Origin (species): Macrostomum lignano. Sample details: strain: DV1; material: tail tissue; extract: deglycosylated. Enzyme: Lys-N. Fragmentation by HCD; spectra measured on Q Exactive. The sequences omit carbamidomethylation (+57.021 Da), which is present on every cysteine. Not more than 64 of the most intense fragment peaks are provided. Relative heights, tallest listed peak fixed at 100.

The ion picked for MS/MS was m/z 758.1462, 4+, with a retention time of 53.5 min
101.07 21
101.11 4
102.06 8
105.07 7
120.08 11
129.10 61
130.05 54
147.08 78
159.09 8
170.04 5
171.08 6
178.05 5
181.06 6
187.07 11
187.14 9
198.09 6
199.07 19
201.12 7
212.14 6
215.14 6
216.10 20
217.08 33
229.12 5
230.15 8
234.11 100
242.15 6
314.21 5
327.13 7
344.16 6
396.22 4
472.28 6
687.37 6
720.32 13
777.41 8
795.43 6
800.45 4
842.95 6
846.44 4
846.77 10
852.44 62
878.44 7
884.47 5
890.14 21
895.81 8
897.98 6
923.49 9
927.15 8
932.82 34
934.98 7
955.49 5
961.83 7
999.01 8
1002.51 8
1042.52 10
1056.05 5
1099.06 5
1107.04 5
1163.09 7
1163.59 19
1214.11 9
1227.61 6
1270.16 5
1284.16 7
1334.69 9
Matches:
#1 KTLESQLSDLQGRLDEATRQIGDLQSQ 0.90
PTMs: none
Calculated monoisotopic mass: 3028.5425 Da
Bonds covered: 10 of 26
Peak assignments: {"imm Q": 101.07, "a1": 101.11, "imm E": 102.06, "y1-NH3": 130.05, "y1": 147.08, "internal TL-CO": 187.14, "internal LS": 201.12, "b2-H2O": 212.14, "internal TL": 215.14, "y2-H2O": 216.10, "y2-NH3": 217.08, "internal DL": 229.12, "b2": 230.15, "y2": 234.11, "internal QL": 242.15, "y3-H2O": 344.16, "b4": 472.28, "b6": 687.37, "b7": 800.45, "b15²⁺": 842.95, "b23³⁺": 852.44, "b24³⁺": 890.14, "b25³⁺": 932.82, "b26³⁺": 961.83, "b9": 1002.51, "y20-NH3²⁺": 1107.04, "y21-H2O²⁺": 1163.09, "y21-NH3²⁺": 1163.59, "y22-NH3²⁺": 1227.61, "b24²⁺": 1334.69}